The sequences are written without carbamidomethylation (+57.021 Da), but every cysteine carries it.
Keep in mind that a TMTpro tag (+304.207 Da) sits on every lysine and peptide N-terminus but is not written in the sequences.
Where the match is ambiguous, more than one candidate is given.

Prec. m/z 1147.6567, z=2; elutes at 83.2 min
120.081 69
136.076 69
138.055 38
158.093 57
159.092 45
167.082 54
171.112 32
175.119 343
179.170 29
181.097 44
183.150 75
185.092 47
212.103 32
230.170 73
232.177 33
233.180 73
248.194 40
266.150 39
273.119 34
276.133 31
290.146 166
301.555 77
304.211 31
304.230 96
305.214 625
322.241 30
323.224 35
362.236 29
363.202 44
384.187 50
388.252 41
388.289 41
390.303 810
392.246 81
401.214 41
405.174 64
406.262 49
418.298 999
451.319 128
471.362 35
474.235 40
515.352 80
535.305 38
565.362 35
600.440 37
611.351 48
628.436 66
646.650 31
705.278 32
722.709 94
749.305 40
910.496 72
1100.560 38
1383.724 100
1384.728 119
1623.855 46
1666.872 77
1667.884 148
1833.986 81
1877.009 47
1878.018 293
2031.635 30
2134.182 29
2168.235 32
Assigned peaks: 120.081 = imm(F) | 158.093 = y1-NH3 | 167.082 = int. PS-H2O | 175.119 = y1 | 185.092 = int. PS | 276.133 = int. FQ | 305.214 = whole tag | 384.187 = y3-NH3 | 390.303 = a1 | 401.214 = y3 | 418.298 = b1 | 474.235 = int. PTFQ | 515.352 = b2 | 600.440 = a3 | 611.351 = y5 | 628.436 = b3 | 910.496 = y8 | 1383.724 = y12 | 1384.728 = y12 isotope | 1666.872 = y15 | 1667.884 = y15 isotope | 1877.009 = y17
Leading candidate: IPIPSVPTFQPTTPIPER
Assignment confidence: 90%
PTMs: only the fixed ones
Elemental formula: C101[13C]7H173N23[15N]2O29
Error: -0.8 ppm
Share of listed intensity explained: 62%
Backbone bonds with an ion: 8 of 17
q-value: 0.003
Protein: Similar to RIKEN cDNA G630009D10 gene (Predicted) (Vash1, A6JE62)
Precursor neutral mass: 2293.299 Da
Residues the ladder does not order: P4-V6, P7-Q10, P11-T13, P14-I15, P16-E17

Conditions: The sample was prepared from Rattus norvegicus. Experimental condition: material: whole brain. Digest: trypsin. Spectra were acquired by HCD fragmentation; the instrument was Orbitrap Fusion.